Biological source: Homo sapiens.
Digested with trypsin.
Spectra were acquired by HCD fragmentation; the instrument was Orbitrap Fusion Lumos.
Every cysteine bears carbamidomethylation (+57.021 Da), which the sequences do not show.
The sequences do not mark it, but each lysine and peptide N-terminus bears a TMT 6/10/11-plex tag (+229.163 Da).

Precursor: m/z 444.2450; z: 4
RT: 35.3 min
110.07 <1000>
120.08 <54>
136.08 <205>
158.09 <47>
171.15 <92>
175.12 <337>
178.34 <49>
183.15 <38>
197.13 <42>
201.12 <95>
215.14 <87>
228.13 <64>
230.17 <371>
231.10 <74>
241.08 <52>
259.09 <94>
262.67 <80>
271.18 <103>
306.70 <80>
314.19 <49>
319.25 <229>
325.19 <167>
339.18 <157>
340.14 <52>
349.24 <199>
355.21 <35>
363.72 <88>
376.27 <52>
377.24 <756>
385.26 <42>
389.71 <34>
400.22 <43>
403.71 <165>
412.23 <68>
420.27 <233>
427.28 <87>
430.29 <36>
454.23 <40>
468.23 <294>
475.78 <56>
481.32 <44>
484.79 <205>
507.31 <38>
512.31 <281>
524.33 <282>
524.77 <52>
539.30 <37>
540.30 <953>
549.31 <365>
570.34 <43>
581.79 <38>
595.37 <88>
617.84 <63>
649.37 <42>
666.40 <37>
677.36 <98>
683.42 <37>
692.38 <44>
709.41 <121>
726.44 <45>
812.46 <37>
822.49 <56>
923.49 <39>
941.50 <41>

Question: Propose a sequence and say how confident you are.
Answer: FYHEELNAPIRR
Reliability: 99%
Alternatives: none in contention

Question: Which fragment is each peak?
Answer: 175.12 y1 | 271.18 y4++ | 306.70 y5++ | 726.44 y6 | 363.72 y6++ | 420.27 y7++ | 484.79 y8++ | 549.31 y9++ | 617.84 y10++ | 412.23 y10+++ | 377.24 b1 | 540.30 b2 | 677.36 b3 | 339.18 b3++ | 403.71 b4++ | 468.23 b5++ | 524.77 b6++ | 581.79 b7++ | 158.09 y1-NH3 | 314.19 y2-NH3 | 427.28 y3-NH3 | 524.33 y4-NH3 | 262.67 y4-NH3++ | 595.37 y5-NH3 | 709.41 y6-NH3 | 355.21 y6-NH3++ | 822.49 y7-NH3 | 475.78 y8-H2O++ | 349.24 a1 | 512.31 a2 | 649.37 a3 | 228.13 internal LN | 231.10 internal EE-CO | 241.08 internal EE-H2O | 259.09 internal EE | 110.07 Imm-H | 120.08 Imm-F | 136.08 Imm-Y | 230.17 intact tag

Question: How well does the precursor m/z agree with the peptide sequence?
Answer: The error is -0.9 ppm relative to the theoretical m/z of 444.2454.

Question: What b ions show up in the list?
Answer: b1, b2, b3, b4, b5, b6 and b7.

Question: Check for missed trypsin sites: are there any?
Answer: 1: after R11.